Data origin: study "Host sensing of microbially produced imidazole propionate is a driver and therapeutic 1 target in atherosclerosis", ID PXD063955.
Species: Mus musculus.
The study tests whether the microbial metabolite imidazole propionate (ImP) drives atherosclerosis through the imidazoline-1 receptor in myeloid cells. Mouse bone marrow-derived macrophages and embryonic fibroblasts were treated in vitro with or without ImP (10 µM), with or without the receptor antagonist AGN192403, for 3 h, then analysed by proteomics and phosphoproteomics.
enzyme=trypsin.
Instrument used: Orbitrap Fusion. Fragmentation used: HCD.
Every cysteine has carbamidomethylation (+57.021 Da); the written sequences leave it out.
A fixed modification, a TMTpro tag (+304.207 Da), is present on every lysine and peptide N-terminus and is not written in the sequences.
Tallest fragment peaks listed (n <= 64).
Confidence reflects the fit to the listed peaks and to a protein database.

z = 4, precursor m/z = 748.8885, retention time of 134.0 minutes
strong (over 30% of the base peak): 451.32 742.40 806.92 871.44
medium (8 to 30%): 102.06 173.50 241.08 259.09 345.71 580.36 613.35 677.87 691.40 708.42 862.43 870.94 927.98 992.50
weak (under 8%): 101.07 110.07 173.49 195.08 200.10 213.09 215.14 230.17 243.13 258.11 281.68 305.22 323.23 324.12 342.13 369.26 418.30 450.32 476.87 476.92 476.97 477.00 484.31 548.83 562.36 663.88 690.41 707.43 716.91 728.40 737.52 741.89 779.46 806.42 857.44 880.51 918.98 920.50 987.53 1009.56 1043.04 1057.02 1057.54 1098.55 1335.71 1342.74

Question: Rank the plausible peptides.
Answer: KTEEEEEEELEETAQEK
Match probability: 0.99

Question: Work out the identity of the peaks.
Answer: Imm-Q = 101.07; Imm-E = 102.06; internal AQ = 200.10; internal EL-CO = 215.14; internal EE-H2O = 241.08; internal EL = 243.13; internal QE = 258.11; internal EE = 259.09; y2-H2O²⁺ = 281.68; tag ion = 305.22; y3-H2O²⁺ = 345.71; b1²⁺ = 369.26; y1 = 451.32; b3²⁺ = 484.31; b4²⁺ = 548.83; y2-H2O = 562.36; y2 = 580.36; b5²⁺ = 613.35; b6²⁺ = 677.87; y3-H2O = 690.41; y3-NH3 = 691.40; y3 = 708.42; b1 = 737.52; b7²⁺ = 742.40; y4 = 779.46; b8²⁺ = 806.92; b9-H2O²⁺ = 862.43; b9²⁺ = 871.44; y5 = 880.51; b10-H2O²⁺ = 918.98; b10²⁺ = 927.98; b11²⁺ = 992.50; y6 = 1009.56; b12²⁺ = 1057.02; b13-H2O²⁺ = 1098.55

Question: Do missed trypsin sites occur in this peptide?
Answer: Uncut after K1; total 1.

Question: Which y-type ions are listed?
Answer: y1, y2, y3, y4, y5 and y6.